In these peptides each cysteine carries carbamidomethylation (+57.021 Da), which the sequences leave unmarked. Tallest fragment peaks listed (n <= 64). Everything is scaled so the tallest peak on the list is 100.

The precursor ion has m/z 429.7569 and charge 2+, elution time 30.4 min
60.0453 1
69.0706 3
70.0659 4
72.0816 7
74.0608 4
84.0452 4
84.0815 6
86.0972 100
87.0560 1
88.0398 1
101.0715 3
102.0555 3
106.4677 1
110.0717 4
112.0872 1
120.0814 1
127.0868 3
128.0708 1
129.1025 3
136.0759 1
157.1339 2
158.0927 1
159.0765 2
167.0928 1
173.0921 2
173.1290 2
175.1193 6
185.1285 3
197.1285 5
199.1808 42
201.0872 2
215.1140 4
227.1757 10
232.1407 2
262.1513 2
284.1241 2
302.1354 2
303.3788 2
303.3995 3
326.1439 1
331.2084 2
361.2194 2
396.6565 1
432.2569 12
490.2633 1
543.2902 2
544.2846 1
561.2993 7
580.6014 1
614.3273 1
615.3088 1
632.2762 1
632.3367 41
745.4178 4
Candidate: unassigned

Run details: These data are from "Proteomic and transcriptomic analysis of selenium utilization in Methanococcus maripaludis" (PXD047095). Species: Methanococcus maripaludis. The study asks which genes and proteins of the methanogenic archaeon Methanococcus maripaludis respond to selenium supply. Five replicate cultures grown with selenite (culture 0) were serially passaged eight times in selenium-free medium (cultures 1 to 8), and the proteome and transcriptome of selenium-adequate and selenium-depleted cells were compared. Selenium sources and putative transporter mutants were further tested with a reporter strain. The enzyme used for digestion was trypsin. Recorded with HCD fragmentation (instrument: Q Exactive).